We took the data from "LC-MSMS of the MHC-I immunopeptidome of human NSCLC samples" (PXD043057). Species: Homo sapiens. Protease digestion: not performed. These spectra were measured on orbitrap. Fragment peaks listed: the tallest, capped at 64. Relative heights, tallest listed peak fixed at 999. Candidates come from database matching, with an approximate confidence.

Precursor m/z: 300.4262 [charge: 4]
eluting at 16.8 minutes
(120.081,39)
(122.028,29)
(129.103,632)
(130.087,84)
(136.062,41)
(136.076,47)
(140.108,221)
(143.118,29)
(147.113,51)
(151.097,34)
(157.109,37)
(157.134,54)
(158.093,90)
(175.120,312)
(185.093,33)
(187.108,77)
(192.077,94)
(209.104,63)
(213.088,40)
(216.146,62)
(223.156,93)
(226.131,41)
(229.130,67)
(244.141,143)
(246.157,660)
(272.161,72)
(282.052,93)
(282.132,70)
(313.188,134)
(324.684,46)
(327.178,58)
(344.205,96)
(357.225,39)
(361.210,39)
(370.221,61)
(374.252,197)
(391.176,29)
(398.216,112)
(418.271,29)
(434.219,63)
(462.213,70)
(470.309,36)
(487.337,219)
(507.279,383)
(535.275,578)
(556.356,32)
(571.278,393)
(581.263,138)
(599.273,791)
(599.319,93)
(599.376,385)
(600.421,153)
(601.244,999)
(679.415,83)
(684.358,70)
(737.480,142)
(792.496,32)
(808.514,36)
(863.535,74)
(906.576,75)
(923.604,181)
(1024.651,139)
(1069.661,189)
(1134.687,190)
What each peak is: 157.109 y(1)-H2O; 158.093 y(1)-NH3; 175.120 y(1); 216.146 a(2); 226.131 b(2)-H2O; 229.130 y(2)-NH3; 244.141 b(2); 246.157 y(2); 327.178 b(3)-CH4SO; 357.225 y(3)-NH3; 374.252 y(3); 391.176 b(3); 398.216 b(4)-CH4SO; 434.219 a(4); 462.213 b(4); 470.309 y(4)-NH3; 487.337 y(4); 535.275 b(5)-CH4SO; 571.278 a(5); 581.263 b(5)-H2O; 599.273 b(5); 600.421 y(5); 737.480 y(6); 808.514 y(7)
Leading candidate: RSM[+15.9949]AHILKAR (99%)
Monoisotopic mass: 1197.6764 Da; Error: -0.6 ppm; Neutral mass: 1197.676 Da